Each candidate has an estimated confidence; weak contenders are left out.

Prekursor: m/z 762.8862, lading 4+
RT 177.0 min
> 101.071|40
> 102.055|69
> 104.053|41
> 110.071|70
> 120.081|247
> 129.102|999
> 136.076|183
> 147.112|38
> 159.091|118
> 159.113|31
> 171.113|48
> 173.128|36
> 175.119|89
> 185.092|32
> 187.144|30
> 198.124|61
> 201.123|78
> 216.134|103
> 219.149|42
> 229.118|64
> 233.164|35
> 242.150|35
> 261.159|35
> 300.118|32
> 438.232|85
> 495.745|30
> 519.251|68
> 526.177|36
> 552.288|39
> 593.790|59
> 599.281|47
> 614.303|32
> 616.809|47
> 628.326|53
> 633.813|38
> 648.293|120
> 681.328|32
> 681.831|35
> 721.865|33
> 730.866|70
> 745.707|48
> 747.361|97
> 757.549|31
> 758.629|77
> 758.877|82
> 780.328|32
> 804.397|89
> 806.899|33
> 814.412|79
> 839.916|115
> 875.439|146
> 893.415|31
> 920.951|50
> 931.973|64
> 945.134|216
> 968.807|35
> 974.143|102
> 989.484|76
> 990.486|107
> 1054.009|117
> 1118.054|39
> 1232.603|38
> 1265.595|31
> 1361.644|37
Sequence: KSPSDLWKEDLAAFVEELDKVESQER
Conf.: very strong
Modifications: none
Formula: C134H210N34O47
Monoisotopic mass: 3047.5088 Da
Intensity explained: 62%
Protein match: DNA topoisomerase 2-beta (TOP2B, Q02880)
Species: Homo sapiens
Observed mass: 3047.516 Da
Order taken from the database: P3-L6, S23-E25
Peak assignments: y1 = 175.119; y4 = 519.251; y5 = 648.293; y6 = 747.361; y7++ = 438.232; y8 = 990.486; y8++ = 495.745; y9++ = 552.288; y10 = 1232.603; y10++ = 616.809; y11 = 1361.644; y11++ = 681.328; y12++ = 730.866; y13++ = 804.397; y14++ = 839.916; y15++ = 875.439; y16++ = 931.973; y17++ = 989.484; y18++ = 1054.009; y19++ = 1118.054; y19+++ = 745.707; y24+++ = 945.134; y25+++ = 974.143; b2 = 216.134; b6 = 628.326; b7 = 814.412; b10++ = 593.790; y12-H2O++ = 721.865; b2-H2O = 198.124; prec-NH3++++ = 758.629; SP internal = 185.092; DL-CO internal = 201.123; DL internal = 229.118; PSD internal = 300.118; PSDLW internal = 599.281; Q immonium = 101.071; E immonium = 102.055; F immonium = 120.081; W immonium = 159.091; y11++ isotope = 681.831; prec-NH3++++ isotope = 758.877

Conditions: Source species: Homo sapiens. Protease for the digest: trypsin. Precursors were fragmented using HCD.